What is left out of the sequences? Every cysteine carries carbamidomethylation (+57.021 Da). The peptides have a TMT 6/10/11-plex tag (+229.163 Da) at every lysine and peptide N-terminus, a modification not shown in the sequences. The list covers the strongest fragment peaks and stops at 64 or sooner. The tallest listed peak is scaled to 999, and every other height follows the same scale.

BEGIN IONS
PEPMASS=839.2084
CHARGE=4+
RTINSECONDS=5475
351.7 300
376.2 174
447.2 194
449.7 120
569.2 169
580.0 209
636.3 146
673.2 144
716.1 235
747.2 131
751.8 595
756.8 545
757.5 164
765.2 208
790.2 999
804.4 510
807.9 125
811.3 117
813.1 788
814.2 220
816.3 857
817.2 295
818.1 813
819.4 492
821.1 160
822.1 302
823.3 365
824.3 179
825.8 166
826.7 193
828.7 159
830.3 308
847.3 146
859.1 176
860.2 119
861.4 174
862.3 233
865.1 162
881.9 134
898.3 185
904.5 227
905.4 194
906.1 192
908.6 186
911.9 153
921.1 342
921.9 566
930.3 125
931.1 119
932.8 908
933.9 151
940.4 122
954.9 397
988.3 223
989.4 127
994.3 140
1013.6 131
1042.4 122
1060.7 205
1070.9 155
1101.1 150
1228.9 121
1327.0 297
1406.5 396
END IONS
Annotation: 673.2 = y5; 756.8 = y12²⁺; 862.3 = y14²⁺; 1042.4 = y17²⁺; 1228.9 = y20²⁺; 1327.0 = y22²⁺; 351.7 = b2²⁺; 580.0 = b6²⁺; 816.3 = b10²⁺; 865.1 = b11²⁺; 921.9 = b12²⁺; 1013.6 = b14²⁺; 1070.9 = b15²⁺; 940.4 = b20³⁺; 1060.7 = b23³⁺
What it could be:
* KDPVPYICAEPLPSNILEWHYVVR	high
Mods: only the fixed ones
Molecular formula: C151[13C]8H243N35[15N]2O40S
Monoisotopic mass: 3352.8048 Da
Intensity explained: 24%
Cleavages seen: 12 of 23
Precursor neutral mass: 3352.804 Da

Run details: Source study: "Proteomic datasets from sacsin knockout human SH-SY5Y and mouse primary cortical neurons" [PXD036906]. The sample was obtained from Mus musculus. Protein digestion was performed with trypsin. How were the ions fragmented? By CID. Fragment tolerance: 0.5 m/z.